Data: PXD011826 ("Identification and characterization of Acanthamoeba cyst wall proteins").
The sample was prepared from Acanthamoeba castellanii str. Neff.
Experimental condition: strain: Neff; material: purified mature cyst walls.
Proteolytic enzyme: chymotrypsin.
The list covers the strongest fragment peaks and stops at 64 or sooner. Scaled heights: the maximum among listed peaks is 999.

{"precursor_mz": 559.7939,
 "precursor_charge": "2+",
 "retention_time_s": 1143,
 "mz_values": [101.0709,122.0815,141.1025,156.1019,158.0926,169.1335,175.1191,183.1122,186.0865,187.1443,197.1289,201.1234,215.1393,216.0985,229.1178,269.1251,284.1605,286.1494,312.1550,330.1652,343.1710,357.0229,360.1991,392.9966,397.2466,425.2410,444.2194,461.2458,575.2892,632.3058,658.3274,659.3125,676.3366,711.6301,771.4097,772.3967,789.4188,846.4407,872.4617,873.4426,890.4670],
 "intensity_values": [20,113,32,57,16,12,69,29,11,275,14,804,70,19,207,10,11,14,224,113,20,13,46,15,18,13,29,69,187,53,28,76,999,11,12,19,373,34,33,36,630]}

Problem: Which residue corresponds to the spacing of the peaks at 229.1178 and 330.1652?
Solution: The peaks are 101.0474 apart, matching threonine (T) with residue mass 101.0477.

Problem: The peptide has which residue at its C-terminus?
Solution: Arginine (R)

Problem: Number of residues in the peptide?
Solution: Its length is 10 residues.

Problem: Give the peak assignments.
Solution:
  175.1191 y1
  360.1991 y3
  461.2458 y4
  575.2892 y5
  676.3366 y6
  789.4188 y7
  890.4670 y8
  229.1178 b2
  330.1652 b3
  158.0926 y1-17
  286.1494 y2-17
  343.1710 y3-17
  444.2194 y4-17
  658.3274 y6-18
  659.3125 y6-17
  771.4097 y7-18
  772.3967 y7-17
  872.4617 y8-18
  873.4426 y8-17
  312.1550 b3-18
  425.2410 b4-18
  201.1234 a2
  186.0865 internal GQ
  187.1443 internal IT-28
  197.1289 internal IT-18
  215.1393 internal IT
  216.0985 internal TN
  101.0709 Imm-Q

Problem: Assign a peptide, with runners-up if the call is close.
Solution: DITITNTGQR
Est. probability: 99%